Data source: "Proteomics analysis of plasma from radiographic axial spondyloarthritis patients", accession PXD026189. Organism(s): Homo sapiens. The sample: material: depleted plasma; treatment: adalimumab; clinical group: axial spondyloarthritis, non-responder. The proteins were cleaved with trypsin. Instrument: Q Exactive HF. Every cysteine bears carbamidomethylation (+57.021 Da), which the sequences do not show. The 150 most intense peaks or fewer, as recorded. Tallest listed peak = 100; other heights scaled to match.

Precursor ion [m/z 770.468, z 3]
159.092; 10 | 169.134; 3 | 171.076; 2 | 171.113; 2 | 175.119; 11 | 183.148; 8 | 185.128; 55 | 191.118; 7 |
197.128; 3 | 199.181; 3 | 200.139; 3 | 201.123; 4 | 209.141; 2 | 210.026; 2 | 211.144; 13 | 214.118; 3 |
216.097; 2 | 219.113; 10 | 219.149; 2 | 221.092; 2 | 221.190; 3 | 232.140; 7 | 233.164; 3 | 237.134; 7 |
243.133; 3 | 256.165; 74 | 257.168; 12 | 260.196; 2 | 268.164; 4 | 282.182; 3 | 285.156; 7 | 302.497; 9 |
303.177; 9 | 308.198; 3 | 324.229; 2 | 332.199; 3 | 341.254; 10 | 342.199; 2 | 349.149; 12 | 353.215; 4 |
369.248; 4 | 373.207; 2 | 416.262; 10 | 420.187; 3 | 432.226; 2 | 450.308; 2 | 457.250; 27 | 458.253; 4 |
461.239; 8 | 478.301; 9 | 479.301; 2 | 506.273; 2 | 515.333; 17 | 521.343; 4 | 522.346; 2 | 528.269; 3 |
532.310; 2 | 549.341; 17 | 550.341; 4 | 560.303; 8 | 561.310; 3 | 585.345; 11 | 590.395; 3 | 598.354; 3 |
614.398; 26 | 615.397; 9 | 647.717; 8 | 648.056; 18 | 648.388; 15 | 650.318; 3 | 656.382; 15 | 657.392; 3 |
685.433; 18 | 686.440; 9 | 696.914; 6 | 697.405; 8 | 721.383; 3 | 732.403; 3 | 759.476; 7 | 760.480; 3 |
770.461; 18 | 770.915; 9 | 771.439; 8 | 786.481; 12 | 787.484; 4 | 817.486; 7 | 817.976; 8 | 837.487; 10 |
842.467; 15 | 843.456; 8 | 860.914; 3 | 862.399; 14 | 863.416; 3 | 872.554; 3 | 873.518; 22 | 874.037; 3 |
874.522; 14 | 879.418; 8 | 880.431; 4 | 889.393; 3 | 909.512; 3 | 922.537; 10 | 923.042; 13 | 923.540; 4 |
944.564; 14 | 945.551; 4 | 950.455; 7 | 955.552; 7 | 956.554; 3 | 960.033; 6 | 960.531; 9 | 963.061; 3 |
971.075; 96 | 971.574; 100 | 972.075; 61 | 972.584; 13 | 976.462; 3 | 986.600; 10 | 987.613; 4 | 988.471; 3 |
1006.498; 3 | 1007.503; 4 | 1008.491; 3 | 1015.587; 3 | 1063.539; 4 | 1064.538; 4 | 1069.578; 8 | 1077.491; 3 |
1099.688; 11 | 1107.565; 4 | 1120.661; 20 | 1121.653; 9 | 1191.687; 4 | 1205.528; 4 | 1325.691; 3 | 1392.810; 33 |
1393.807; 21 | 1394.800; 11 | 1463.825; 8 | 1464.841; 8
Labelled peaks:
159.092 Imm-W
171.113 int. LG
175.119 y1+
183.148 int. LP-CO
185.128 b2+
200.139 int. AK
211.144 int. LP
232.140 y2+
256.165 b3+
257.168 b3+ 13C
268.164 int. PLG
282.182 int. ALP
308.198 int. LPP
324.229 int. PLL
341.254 a4+
369.248 b4+
457.250 y4+
458.253 y4+ 13C
478.301 int. PPLGL
479.301 int. PPLGL 13C
549.341 int. PPLGLA
550.341 int. PPLGLA 13C
585.345 y5+
656.382 y6+
696.914 y12++
770.461 parent+++
817.486 y15++
842.467 y7+
922.537 y17++
923.042 y17++ 13C
923.540 y17++ 13C2
955.552 y8+
956.554 y8+ 13C
971.075 y18++
971.574 y18++ 13C
972.075 y18++ 13C2
972.584 y18++ 13C3
1069.578 y9+
1392.810 y12+
1393.807 y12+ 13C
1394.800 y12+ 13C2
1463.825 y13+
Peptide candidates: {"ALALPPLGLAPLLNLWAKPQGR": "confident"}
Molecular formula: C110H181N29O25 | Monoisotopic mass: 2308.3783 Da | Taxon: Homo sapiens